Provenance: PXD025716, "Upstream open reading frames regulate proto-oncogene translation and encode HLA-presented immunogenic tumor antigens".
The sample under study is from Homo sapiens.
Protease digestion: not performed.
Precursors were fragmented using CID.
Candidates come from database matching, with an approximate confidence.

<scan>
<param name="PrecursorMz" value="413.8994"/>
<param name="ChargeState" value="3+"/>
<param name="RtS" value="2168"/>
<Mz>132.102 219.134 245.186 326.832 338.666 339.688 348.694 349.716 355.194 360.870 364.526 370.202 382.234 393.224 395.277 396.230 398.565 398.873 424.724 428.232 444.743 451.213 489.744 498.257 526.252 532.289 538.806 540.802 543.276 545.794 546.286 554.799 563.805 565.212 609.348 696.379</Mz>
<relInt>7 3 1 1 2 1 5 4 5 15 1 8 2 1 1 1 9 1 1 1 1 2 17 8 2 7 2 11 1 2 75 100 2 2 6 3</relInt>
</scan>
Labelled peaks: {"y1 +L": 132.102, "y2 +L": 245.186, "b6^2+": 424.724, "b7^2+ +F": 498.257, "b8^2+ +L": 554.799, "b7-NH3^2+": 489.744, "b8-H2O^2+": 545.794, "b8-NH3^2+": 546.286}
Interpretation: KRYDREFLL
P(correct): 90%
Elemental formula: C57H90N16O15
Calculated monoisotopic mass: 1238.6772 Da
Mass error: -0.6 ppm
Bonds covered: 3 of 8
Source protein: Eukaryotic translation initiation factor 4 gamma 1 (EIF4G1, Q04637)
Protein's organism: Homo sapiens
Precursor neutral mass: 1238.676 Da